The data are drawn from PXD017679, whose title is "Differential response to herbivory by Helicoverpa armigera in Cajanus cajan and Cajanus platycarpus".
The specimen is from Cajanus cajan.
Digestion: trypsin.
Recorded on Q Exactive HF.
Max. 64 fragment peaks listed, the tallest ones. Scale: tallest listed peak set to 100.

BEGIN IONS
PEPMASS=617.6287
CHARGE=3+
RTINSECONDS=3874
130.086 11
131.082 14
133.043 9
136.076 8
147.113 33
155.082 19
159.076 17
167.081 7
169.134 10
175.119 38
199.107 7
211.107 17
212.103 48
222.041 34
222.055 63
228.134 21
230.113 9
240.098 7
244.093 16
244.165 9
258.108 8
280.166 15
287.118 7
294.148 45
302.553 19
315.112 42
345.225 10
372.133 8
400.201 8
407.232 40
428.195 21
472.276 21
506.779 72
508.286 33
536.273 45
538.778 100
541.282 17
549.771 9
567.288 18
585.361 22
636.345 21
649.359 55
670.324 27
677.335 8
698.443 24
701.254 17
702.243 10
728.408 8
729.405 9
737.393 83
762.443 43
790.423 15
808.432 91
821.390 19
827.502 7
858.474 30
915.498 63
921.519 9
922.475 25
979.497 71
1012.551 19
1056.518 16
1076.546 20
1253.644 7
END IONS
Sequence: LNTDDC(+57.02)PNIATQYGIR
Confidence in the match: 0.99
Modifications: carbamidomethylation on C6
Elemental formula: C77H123N23O28S
Theoretical neutral mass: 1849.8629 Da
Bonds covered: 8 of 15
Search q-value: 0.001
Precursor neutral mass: 1849.864 Da
Explained peaks: {"133.043": "imm. C(cam)", "136.076": "imm. Y", "175.119": "y1", "211.107": "b2-17", "228.134": "b2", "345.225": "y3", "372.133": "C(+57.02)PN internal", "508.286": "y4", "636.345": "y5", "701.254": "b6-18", "702.243": "b6-17", "737.393": "y6", "790.423": "y7-18", "808.432": "y7", "921.519": "y8"}